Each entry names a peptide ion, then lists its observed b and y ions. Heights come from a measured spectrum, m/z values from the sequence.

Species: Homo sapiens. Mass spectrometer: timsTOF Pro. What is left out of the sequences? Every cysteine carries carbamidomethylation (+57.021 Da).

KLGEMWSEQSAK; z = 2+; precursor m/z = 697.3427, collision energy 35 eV
    305.182 <100> (y3)
    433.241 <99> (y4)
    1152.499 <85> (y10)
    299.208 <83> (b3)
    562.283 <78> (y5)
    835.394 <77> (y7)
    1095.478 <71> (y9)
    1089.503 <54> (b9)
    966.435 <53> (y8)
    1265.583 <50> (y11)
    745.370 <49> (b6)
    961.445 <41> (b8)
    1176.535 <35> (b10)

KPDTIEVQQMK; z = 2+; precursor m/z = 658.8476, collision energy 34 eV
    555.314 <100> (b5)
    783.425 <89> (b7)
    976.513 <60> (y8)
    684.356 <59> (b6)
    762.381 <59> (y6)
    1188.593 <56> (y10)
    1039.542 <52> (b9)
    633.339 <47> (y5)
    911.483 <42> (b8)
    1091.540 <38> (y9)

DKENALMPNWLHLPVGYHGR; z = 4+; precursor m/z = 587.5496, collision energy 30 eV
    558.252 <100> (b5)
    667.859 <78> (y11²⁺)
    785.405 <73> (y7)
    518.278 <68> (y9²⁺)
    688.353 <54> (y6)
    1035.548 <52> (y9)
    830.419 <51> (b14²⁺)
    724.881 <51> (y12²⁺)
    898.489 <50> (y8)
    532.263 <49> (y4)
    838.928 <46> (y14²⁺)
    393.206 <42> (y7²⁺)
    671.336 <42> (b6)
    1148.632 <41> (y10)
    802.376 <40> (b7)
    244.129 <38> (b2)
    1312.635 <34> (b11)
    589.284 <32> (y5)
    773.407 <25> (y13²⁺)
    1199.551 <25> (b10)

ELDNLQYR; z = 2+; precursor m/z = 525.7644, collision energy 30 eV
    808.395 <100> (y6)
    466.241 <73> (y3)
    693.368 <45> (y5)
    579.325 <37> (y4)
    921.479 <33> (y7)
    338.182 <29> (y2)
    585.288 <20> (b5)

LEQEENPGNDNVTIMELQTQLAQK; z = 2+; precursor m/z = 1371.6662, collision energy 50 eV
    459.293 <100> (y4)
    346.208 <96> (y3)
    816.457 <96> (y7)
    587.351 <72> (y5)
    1011.438 <62> (b9)
    743.321 <60> (b6)
    929.541 <56> (y8)
    629.278 <53> (b5)
    897.395 <52> (b8)
    840.373 <49> (b7)
    688.399 <47> (y6)
    1189.625 <38> (y10)

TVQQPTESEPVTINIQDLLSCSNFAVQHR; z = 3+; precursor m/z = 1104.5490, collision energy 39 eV
    1221.116 <100> (y21²⁺)
    1058.534 <90> (y18²⁺)
    784.384 <79> (b7)
    457.241 <76> (b4)
    1428.203 <70> (y25²⁺)
    1000.458 <52> (b9)
    871.416 <47> (b8)
    1156.594 <47> (y20²⁺)
    1264.632 <47> (y22²⁺)

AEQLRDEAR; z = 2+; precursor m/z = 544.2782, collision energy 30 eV
    713.358 <100> (b6)
    913.437 <95> (b8)
    842.400 <89> (b7)
    246.156 <88> (y2)
    887.469 <76> (y7)
    646.327 <69> (y5)
    490.226 <58> (y4)
    375.199 <58> (y3)
    442.230 <55> (b4)
    598.331 <49> (b5)

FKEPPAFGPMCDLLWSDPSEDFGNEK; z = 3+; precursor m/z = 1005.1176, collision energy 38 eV
    895.426 <100> (b15²⁺)
    1153.019 <71> (b20²⁺)
    689.302 <66> (b12²⁺)
    802.386 <58> (b14²⁺)
    276.171 <56> (b2)
    925.390 <53> (y8)
    996.455 <51> (b17²⁺)
    817.424 <49> (b7)
    1410.581 <44> (y12)
    405.213 <40> (b3)
    838.358 <40> (y7)
    705.794 <38> (y12²⁺)
    1224.501 <38> (y11)
    1098.964 <36> (y19²⁺)
    938.942 <31> (b16²⁺)
    1022.443 <26> (y9)
    1603.765 <25> (b14)
    1137.469 <11> (y10)

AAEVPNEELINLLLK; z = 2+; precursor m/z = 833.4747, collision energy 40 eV
    371.193 <100> (b4)
    1295.757 <63> (y11)
    272.124 <49> (b3)
    826.576 <34> (y7)
    1523.868 <34> (y13)
    711.331 <27> (b7)
    1084.661 <17> (y9)
    1198.704 <14> (y10)

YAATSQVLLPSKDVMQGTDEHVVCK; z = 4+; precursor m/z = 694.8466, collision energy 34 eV
    915.430 <100> (y16²⁺)
    971.972 <52> (y17²⁺)
    235.108 <48> (b2)
    642.339 <42> (y5)
    1185.593 <41> (y21²⁺)
    622.283 <39> (b6)
    1186.084 <37> (b22²⁺)
    1402.645 <36> (y12)
    721.352 <33> (b7)
    1044.478 <10> (y9)